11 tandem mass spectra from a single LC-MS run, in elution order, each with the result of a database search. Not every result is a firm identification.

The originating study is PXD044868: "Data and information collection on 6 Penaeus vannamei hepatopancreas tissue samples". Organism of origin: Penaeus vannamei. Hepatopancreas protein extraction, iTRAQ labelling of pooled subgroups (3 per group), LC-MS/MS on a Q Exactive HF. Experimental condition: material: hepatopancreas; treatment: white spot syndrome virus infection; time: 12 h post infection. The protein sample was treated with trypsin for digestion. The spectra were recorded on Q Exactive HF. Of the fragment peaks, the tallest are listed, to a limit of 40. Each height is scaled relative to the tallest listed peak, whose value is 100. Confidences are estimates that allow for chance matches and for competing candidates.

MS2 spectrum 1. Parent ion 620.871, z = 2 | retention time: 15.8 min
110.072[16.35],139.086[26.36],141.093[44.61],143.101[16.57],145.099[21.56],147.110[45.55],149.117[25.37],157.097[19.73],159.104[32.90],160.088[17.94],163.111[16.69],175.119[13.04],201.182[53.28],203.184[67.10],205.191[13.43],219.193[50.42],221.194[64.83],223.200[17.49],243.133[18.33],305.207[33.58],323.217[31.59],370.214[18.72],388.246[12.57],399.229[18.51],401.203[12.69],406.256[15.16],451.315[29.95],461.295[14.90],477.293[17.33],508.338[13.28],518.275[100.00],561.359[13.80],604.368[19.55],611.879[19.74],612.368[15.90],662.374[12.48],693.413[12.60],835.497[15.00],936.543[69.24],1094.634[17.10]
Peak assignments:
451.32	y(1)
611.88	prec-18(2+)
477.29	b(2)
612.37	prec-17(2+)
406.26	b(1)
835.50	y(6)
561.36	y(3)-18
508.34	y(2)
693.41	y(4)
662.37	b(4)
Possible sequences:
- [+304.2054]-TAANAGK[+304.2054] - probable
Elemental formula: C39[13C]14H93N15[15N]2O16 | Bonds covered: 6 of 6 | Order not fixed by the main ion series: none

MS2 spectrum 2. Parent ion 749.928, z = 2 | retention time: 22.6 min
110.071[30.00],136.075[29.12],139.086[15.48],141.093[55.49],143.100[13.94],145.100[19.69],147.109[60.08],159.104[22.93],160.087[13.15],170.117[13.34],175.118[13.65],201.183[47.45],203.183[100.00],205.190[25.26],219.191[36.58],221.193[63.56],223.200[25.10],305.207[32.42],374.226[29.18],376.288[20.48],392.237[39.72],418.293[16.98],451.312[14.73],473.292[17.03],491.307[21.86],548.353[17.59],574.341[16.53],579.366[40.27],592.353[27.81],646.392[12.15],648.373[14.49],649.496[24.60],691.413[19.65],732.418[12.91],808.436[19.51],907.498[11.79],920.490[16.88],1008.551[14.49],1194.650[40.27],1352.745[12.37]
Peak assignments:
579.37	y(3)
392.24	b(1)
305.21	intact tag
592.35	b(3)
491.31	b(2)
808.44	y(6)
473.29	b(2)-18
920.49	b(7)
574.34	b(3)-18
1008.55	y(8)
907.50	y(7)
Possible sequences:
- [+304.2054]-SVTVGGDGK[+304.2054]A - likely

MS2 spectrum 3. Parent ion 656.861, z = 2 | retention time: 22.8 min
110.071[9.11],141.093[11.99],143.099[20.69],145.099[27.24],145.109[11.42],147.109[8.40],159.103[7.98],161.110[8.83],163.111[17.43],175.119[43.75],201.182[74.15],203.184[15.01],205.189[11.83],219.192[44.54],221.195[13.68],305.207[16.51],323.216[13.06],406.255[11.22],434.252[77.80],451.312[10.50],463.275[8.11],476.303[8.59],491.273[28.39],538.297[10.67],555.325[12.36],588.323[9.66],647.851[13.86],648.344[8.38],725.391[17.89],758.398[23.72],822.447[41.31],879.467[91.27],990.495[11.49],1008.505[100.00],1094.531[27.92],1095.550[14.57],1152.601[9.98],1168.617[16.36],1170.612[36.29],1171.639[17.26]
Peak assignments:
879.47	y(9)
434.25	b(1)
175.12	y(1)
822.45	y(8)
491.27	b(2)
758.40	b(5)
725.39	y(7)
647.85	prec-18(2+)
555.33	y(5)
406.26	a(1)
538.30	y(5)-17
588.32	b(3)
648.34	prec-17(2+)
Possible sequences:
- [+304.2054]-EGPP[+15.9949]GPP[+15.9949]GLR - likely

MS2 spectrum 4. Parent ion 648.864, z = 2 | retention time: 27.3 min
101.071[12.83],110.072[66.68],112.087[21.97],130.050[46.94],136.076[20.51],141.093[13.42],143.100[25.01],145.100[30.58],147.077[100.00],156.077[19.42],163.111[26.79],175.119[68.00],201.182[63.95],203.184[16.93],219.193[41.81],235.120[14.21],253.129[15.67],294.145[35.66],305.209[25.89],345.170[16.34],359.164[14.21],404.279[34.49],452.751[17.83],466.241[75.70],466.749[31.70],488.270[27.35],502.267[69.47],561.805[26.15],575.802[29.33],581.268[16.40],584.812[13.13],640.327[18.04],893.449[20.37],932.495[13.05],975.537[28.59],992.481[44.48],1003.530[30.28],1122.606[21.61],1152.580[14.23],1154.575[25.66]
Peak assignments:
466.24	y(3)
175.12	y(1)
404.28	b(1)
112.09	immonium R-17
1122.61	b(7)
136.08	immonium Y
893.45	y(7)
581.27	y(4)
101.07	immonium Q
Possible sequences:
- [+304.2054]-VAQIN[+0.9840]YQR - probable
Elemental formula: C50[13C]7H93N16[15N]O17 | Bonds covered: 4 of 7 | Order not fixed by the main ion series: A2-I4, Y6-Q7

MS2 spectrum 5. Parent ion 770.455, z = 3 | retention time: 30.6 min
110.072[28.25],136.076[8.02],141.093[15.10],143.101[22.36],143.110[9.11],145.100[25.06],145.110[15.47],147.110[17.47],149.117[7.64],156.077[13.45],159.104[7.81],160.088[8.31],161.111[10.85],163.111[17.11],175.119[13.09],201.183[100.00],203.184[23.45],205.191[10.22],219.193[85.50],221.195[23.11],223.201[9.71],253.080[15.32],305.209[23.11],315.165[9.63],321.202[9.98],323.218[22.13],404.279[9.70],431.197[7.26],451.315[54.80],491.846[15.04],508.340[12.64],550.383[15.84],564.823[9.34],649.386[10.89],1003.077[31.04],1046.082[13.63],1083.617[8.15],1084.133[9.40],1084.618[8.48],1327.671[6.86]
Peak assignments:
451.32	y(1)
550.38	y(2)
491.85	y(3)(2+)
649.39	b(3)
1084.62	b(7) 13C
1083.62	b(7)
1327.67	b(9)
Possible sequences:
- TK[+304.2054]DVTSFEDK[+304.2054]VK[+304.2054] - likely

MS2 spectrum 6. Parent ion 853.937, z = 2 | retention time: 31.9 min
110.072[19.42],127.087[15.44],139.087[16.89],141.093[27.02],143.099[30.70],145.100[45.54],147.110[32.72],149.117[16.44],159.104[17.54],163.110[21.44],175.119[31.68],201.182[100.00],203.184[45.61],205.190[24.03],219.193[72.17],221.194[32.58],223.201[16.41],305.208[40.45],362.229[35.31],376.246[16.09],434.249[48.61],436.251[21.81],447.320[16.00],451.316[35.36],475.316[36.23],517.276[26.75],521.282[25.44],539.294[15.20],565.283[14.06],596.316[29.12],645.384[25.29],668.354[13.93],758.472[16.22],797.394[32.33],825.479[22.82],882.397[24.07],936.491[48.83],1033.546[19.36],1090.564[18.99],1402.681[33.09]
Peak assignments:
936.49	y(5)-18
451.32	y(1)
882.40	b(5)
825.48	y(4)
436.25	b(1)
668.35	a(3)
Possible sequences:
- [+304.2054]-MEMGEPYNK[+304.2054] - possible

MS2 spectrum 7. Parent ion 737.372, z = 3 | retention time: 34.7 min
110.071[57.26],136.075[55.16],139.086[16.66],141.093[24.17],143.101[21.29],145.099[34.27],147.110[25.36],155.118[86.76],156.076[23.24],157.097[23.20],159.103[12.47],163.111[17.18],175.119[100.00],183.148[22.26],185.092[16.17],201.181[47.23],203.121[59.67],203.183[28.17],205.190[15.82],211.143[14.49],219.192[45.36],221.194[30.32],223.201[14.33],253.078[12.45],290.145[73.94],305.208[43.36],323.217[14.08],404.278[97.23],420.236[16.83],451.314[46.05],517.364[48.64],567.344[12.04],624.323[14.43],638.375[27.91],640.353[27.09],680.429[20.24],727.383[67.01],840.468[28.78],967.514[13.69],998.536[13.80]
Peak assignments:
175.12	y(1)
404.28	b(1)
727.38	y(7)
110.07	immonium H
136.08	immonium Y
517.36	b(2)
840.47	y(8)
640.35	y(6)
680.43	b(3)
998.54	y(10)
Possible sequences:
- [+304.2054]-VIYGDDEDGTLSSGHLAR picked at isotope +1 - confident
Elemental formula: C87[13C]7H149N26[15N]O34 | Bonds covered: 8 of 17 | Order not fixed by the main ion series: G4-D8, G9-T10, S13-A17

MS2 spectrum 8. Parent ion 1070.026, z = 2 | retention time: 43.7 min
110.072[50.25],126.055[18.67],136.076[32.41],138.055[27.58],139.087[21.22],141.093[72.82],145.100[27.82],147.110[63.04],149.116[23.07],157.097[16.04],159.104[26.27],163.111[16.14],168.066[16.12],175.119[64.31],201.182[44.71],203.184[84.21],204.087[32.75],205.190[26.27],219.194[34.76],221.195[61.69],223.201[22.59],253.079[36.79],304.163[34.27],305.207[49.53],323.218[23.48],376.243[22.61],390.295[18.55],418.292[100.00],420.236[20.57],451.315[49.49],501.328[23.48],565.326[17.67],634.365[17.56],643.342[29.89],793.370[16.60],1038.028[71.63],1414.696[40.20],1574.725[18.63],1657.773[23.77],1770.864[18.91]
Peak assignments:
418.29	b(1)
1038.03	prec-64(2+)
175.12	y(1)
1414.70	y(12)
304.16	y(2)
643.34	y(5)
1657.77	y(14)-64
1574.73	y(13)
390.30	a(1)
565.33	b(2)
Possible sequences:
- [+304.2054]-LM[+15.9949]C[+57.0215]PGEQVFNPIEER - likely

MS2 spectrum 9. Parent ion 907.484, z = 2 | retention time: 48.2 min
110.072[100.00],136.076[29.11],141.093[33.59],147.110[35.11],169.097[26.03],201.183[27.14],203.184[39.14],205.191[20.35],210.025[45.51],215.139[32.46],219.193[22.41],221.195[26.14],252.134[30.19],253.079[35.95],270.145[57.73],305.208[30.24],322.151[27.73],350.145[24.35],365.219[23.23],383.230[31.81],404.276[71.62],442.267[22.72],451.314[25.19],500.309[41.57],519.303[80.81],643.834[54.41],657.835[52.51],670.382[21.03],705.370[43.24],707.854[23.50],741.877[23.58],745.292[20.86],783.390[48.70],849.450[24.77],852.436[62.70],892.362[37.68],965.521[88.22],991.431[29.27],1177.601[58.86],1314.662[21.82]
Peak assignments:
110.07	immonium H
965.52	b(6)
519.30	b(2)
404.28	b(1)
852.44	b(5)
1177.60	b(8)
270.15	int(PAT)
657.84	b(9)(2+)
783.39	b(12)-18(2+)
705.37	b(4)
500.31	y(5)
215.14	int(TL)
383.23	int(PATL)
252.13	int(PAT-18)
169.10	int(PA)
849.45	y(8)
350.15	int(PDH)
741.88	b(11)(2+)
1314.66	b(9)
Possible sequences:
- [+304.2054]-VDGEFLPDHPATLV - confident
Elemental formula: C76[13C]7H128N19[15N]O25 | Bonds covered: 8 of 13 | Order not fixed by the main ion series: G3-E4, P7-D8, P10-A11, T12-V14

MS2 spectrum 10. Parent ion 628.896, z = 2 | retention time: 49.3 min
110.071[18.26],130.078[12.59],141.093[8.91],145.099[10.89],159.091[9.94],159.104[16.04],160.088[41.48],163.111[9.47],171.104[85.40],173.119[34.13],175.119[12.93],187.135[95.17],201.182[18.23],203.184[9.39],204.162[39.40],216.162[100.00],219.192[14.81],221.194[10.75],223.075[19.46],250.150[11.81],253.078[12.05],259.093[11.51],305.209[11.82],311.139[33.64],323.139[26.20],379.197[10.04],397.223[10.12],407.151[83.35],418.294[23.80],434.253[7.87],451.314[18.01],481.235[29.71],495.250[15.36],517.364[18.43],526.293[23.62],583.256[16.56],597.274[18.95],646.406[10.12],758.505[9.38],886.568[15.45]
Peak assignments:
418.29	b(1)
517.36	b(2)
886.57	b(5)
758.51	b(4)
Possible sequences:
- [+304.2054]-IVLQQIAAP - possible

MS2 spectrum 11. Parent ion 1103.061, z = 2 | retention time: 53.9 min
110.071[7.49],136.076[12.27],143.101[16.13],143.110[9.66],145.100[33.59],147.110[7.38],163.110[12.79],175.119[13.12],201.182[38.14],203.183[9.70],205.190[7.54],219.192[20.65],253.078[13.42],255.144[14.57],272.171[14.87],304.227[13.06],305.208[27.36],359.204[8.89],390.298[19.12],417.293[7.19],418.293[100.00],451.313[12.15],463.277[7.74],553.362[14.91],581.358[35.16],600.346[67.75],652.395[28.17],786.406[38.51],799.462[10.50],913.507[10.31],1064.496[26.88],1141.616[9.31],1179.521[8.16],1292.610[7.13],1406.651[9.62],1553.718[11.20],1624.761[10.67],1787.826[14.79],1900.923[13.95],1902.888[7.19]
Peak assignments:
418.29	b(1)
600.35	y(5)
786.41	y(7)
581.36	b(2)
652.40	b(3)
1064.50	y(9)
390.30	a(1)
553.36	a(2)
272.17	y(2)
1787.83	y(15)
255.14	y(2)-17
175.12	y(1)
136.08	immonium Y
1553.72	y(13)
1624.76	y(14)
799.46	b(4)
913.51	b(5)
1406.65	y(12)
1141.62	b(7)
359.20	y(3)
1179.52	y(10)
1292.61	y(11)
Possible sequences:
- [+304.2054]-LYAFNLDYDADLQSPR - likely